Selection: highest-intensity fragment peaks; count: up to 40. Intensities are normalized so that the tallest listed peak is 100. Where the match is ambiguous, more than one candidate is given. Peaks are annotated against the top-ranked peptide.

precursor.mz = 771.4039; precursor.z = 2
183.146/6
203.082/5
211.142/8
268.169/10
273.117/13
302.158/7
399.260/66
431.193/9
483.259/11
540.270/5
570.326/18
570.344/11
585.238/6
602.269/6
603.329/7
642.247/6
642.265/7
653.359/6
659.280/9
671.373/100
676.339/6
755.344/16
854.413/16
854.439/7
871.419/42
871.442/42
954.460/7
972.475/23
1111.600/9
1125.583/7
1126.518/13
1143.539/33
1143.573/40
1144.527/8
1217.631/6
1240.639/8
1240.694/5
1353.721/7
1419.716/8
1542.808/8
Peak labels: 399.260 y4, 570.326 y6 +GN, 671.373 y7 +T, 1111.600 y12, 1240.639 y13 +E, 203.082 b2 +AM, 302.158 b3 +V, 431.193 b4 +E, 602.269 b6 +NG, 659.280 b7 +G, 871.442 b9 +LV, 972.475 b10 +T, 1143.539 b12 +GN, 653.359 y7-H2O, 585.238 b6-NH3, 642.247 b7-NH3, 755.344 b8-NH3, 854.413 b9-NH3, 954.460 b10-H2O, 1126.518 b12-NH3, 211.142 int PL, 273.117 int TGN
ID: AMVENGGLVTGNPLGI (99%)
PTMs: none
Theoretical neutral mass: 1540.7919 Da
Explained intensity: 68%
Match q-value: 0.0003
Protein's organism: Mus musculus
Neutral mass: 1540.793 Da

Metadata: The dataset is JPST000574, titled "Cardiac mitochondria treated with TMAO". Biological source: Mus musculus. The sample: run type: fraction series; material: cardiac mitochondria; extract: SDS-PAGE in-gel tryptic digest. The protease here was trypsin. Recorded on TripleTOF 5600.